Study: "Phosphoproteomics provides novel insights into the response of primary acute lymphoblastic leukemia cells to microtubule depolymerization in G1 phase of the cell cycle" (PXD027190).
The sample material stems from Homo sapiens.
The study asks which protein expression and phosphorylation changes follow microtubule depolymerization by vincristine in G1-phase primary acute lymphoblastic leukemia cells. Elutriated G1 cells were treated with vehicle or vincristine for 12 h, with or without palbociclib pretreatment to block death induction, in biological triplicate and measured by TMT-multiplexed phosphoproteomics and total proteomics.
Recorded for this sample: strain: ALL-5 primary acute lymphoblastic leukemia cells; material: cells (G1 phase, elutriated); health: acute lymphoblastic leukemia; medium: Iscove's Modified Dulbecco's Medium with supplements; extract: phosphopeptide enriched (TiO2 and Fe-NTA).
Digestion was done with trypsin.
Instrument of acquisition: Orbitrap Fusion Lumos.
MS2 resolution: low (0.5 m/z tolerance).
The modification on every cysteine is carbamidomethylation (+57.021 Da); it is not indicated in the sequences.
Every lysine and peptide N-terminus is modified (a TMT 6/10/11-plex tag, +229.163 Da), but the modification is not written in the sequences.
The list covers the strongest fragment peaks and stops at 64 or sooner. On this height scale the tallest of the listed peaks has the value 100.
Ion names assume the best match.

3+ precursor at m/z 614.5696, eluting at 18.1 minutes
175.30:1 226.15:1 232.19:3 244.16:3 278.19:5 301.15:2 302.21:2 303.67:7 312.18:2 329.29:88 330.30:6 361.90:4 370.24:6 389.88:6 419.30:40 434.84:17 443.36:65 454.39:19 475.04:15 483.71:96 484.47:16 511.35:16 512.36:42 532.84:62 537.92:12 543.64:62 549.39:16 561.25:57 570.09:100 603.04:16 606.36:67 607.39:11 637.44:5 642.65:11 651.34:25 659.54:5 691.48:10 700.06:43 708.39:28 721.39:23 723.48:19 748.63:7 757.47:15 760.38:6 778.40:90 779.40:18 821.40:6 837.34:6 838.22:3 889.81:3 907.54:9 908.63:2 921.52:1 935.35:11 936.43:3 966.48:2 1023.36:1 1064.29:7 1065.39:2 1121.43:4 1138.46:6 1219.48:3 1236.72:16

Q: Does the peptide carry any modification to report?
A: Yes, the following: phosphorylation on S2 and phosphorylation on S4.

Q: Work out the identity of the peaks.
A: 570.09: b9-H3PO4 2+, 483.71: b7-H3PO4 2+, 778.40: y7, 329.29: y3, 606.36: y5, 443.36: y4, 532.84: b7 2+, 561.25: b8 2+, 700.06: b10 2+, 512.36: b8-H3PO4 2+, 708.39: b11-H3PO4 2+, 651.34: b10-H3PO4 2+, 721.39: y6, 454.39: y8 2+, 723.48: b5-H3PO4, 779.40: y7 iso1, 511.35: y9 2+, 757.47: b11 2+, 607.39: y5 iso1, 935.35: b6, 691.48: b10-H2O 2+, 907.54: y8, 303.67: y5 2+, 1064.29: b7, 821.40: b5, 837.34: b6-H3PO4, 370.24: b2-H3PO4, 760.38: y7-H2O, 389.88: y7 2+, 1138.46: b9-H3PO4, 659.54: y11 2+, 1121.43: b8, 838.22: b6-H3PO4 iso1, 232.19: y2, 936.43: b6 iso1, 966.48: b7-H3PO4, 1065.39: b7 iso1, 301.15: b1, 908.63: y8 iso1, 1023.36: b8-H3PO4

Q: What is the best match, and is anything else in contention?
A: AS(ph)GS(ph)ENEGDYNPGR
Assignment confidence: 99%